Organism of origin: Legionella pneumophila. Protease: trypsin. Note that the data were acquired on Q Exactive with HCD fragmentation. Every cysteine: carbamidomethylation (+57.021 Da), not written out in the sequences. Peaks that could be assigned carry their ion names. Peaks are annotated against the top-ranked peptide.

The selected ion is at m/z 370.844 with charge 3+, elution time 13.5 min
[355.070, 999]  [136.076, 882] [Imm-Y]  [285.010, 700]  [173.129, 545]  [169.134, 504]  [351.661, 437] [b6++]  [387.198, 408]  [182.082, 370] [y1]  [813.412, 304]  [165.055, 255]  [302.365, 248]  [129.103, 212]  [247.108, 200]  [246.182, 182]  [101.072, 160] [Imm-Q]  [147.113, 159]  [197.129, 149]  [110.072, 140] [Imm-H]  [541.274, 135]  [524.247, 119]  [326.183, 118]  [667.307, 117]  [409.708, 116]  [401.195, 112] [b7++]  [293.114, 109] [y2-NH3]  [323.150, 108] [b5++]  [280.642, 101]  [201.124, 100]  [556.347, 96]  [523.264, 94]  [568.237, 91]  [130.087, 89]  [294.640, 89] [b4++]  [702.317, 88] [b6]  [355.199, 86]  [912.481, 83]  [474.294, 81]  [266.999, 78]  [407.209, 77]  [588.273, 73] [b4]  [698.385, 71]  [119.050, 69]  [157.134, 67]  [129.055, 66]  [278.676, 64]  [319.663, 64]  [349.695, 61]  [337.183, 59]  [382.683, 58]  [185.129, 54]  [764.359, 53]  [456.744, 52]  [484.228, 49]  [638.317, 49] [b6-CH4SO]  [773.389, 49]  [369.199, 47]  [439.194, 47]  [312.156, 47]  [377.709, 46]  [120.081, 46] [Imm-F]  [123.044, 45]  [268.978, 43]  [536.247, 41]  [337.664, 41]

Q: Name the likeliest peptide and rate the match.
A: M[Oxidation]RFHGGVQY
Confidence in the match: near certain

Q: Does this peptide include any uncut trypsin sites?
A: 1 missed: after R2.